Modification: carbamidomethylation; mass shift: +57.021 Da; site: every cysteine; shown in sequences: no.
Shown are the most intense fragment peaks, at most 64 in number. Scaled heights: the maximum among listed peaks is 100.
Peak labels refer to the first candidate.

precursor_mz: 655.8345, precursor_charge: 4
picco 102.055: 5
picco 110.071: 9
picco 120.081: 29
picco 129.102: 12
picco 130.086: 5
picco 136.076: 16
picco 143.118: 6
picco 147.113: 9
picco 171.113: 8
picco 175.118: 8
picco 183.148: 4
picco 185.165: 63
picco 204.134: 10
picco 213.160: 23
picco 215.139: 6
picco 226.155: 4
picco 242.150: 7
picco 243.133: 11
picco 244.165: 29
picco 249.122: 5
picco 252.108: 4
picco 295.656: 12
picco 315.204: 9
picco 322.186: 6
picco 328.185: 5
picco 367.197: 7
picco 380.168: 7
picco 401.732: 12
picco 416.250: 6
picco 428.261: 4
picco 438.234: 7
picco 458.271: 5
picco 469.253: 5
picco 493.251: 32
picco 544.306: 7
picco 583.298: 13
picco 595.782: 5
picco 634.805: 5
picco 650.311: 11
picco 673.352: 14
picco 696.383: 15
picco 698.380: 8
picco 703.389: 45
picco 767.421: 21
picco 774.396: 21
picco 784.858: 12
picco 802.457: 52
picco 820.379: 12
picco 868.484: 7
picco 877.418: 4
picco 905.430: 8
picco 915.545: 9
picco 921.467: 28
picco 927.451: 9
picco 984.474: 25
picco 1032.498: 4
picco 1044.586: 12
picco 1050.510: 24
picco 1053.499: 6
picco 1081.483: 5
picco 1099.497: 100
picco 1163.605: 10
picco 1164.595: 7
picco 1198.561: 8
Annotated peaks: 147.113 = y1; 204.134 = y2; 367.197 = y3; 438.234 = y4; 650.311 = y6; 1053.499 = y10; 595.782 = y11^2; 784.858 = y15^2; 820.379 = y16^2; 905.430 = y18^2; 171.113 = b2; 242.150 = b3; 698.380 = b9; 868.484 = b11; 129.102 = y1-H2O; 130.086 = y1-NH3; 143.118 = a2; 110.071 = immonium H; 120.081 = immonium F; 136.076 = immonium Y
What it could be:
1) LGALSGAGALGLASYGAHGAQFPDAYGK - 0.99
Monoisotopic mass: 2619.3082 Da | Explained intensity: 22% | Backbone bonds with an ion: 14 of 27 | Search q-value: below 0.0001 | Protein's organism: Mus musculus | Order taken from the database: L1-G2, L4-A9, S14-A17, G19-F22, P23-D24

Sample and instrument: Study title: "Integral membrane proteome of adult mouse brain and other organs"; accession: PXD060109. Sample source (organism): Mus musculus. Sample conditions: genotype: wild type; material: kidney; extract: integral membrane fraction (carbonate-extracted); time: adult. Digestion protease: trypsin.